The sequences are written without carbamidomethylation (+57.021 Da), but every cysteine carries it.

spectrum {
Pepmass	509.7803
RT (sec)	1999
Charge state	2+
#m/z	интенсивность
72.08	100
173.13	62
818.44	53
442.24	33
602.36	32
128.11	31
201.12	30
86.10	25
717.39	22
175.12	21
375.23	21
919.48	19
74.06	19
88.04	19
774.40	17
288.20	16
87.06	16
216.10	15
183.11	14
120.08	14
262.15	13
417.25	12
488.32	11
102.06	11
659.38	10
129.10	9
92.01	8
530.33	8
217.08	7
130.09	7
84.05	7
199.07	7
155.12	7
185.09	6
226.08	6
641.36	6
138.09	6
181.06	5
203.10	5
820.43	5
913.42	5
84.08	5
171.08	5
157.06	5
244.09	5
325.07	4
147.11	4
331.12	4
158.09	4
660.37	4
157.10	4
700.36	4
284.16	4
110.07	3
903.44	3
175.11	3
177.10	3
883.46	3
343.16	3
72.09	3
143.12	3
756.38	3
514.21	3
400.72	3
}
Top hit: VTTDNLLSR [99%]
Modified residues: none
Elemental formula: C42H75N13O16
Error: +0.6 ppm
Explained intensity: 64%
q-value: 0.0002
Observed mass: 1017.546 Da
Annotation: Imm-V at 72.08, Imm-T at 74.06, Imm-L/I at 86.10, Imm-N at 87.06, Imm-D at 88.04, y1-NH3 at 158.09, a2 at 173.13, internal TT-CO at 175.11, y1 at 175.12, b2-H2O at 183.11, internal TT-H2O at 185.09, internal TD-H2O at 199.07, b2 at 201.12, internal TT at 203.10, internal TD at 217.08, y2 at 262.15, b3-H2O at 284.16, internal TDN at 331.12, internal DNL at 343.16, y3 at 375.23, y7-H2O++ at 400.72, y4 at 488.32, b5-NH3 at 514.21, y5 at 602.36, y6-NH3 at 700.36, y6 at 717.39, y7 at 818.44, y8 at 919.48
Probable second peptide in the scan: NEDELELR (2+, m/z 509.25): b2 at 244.09, y2 at 288.20, y3 at 417.25, y4 at 530.33, y5 at 659.38, y6 at 774.40, y7 at 903.44

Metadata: Biological source: Sus scrofa domesticus. The sample: material: decellularized heart extracellular matrix hydrogel. The sample was digested using trypsin. Mass spectrometer Q Exactive HF, fragmentation HCD.